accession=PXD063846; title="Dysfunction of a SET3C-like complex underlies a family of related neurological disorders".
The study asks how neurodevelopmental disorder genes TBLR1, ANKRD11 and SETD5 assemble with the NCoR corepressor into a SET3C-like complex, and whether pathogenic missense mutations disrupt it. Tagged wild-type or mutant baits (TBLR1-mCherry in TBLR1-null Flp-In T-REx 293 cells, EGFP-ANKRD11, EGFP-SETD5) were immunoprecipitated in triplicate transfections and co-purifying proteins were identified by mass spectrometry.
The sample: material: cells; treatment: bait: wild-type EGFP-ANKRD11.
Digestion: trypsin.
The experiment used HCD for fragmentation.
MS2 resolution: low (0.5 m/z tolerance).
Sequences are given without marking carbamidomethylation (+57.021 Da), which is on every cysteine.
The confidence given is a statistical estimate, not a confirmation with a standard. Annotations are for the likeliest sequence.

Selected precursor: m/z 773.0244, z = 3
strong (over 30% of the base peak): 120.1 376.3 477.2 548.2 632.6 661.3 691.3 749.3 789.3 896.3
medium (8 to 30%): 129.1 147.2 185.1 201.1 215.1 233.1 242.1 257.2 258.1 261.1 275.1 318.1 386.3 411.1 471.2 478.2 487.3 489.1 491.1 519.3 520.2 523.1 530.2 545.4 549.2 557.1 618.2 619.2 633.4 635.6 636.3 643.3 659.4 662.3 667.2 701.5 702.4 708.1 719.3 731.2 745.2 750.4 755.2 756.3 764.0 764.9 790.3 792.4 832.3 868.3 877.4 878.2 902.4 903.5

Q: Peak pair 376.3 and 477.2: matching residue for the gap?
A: The two peaks differ by 100.9; this matches threonine (T), residue mass 101.0.

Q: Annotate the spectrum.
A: 147.2 (y1 +K), 275.1 (y2 +Q), 376.3 (y3 +T), 477.2 (y4 +T), 548.2 (y5 +A), 661.3 (y6 +L), 789.3 (y7 +Q), 902.4 (y8 +L), 261.1 (b2 +EM), 489.1 (b4 +VE), 636.3 (b5 +M[+15.9949]), 749.3 (b6 +L), 896.3 (b7 +F), 258.1 (y2-NH3), 530.2 (y5-H2O), 643.3 (y6-H2O), 471.2 (b4-H2O), 618.2 (b5-H2O), 731.2 (b6-H2O), 868.3 (a7), 120.1 (imm F), 478.2 (y4 isotope), 549.2 (y5 isotope), 619.2 (b5-H2O isotope), 662.3 (y6 isotope), 750.4 (b6 isotope), 790.3 (y7 isotope), 903.5 (y8 isotope)

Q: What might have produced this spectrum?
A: EMVEM[+15.9949]LFSDDSDLQLATTQK
Match probability: 0.98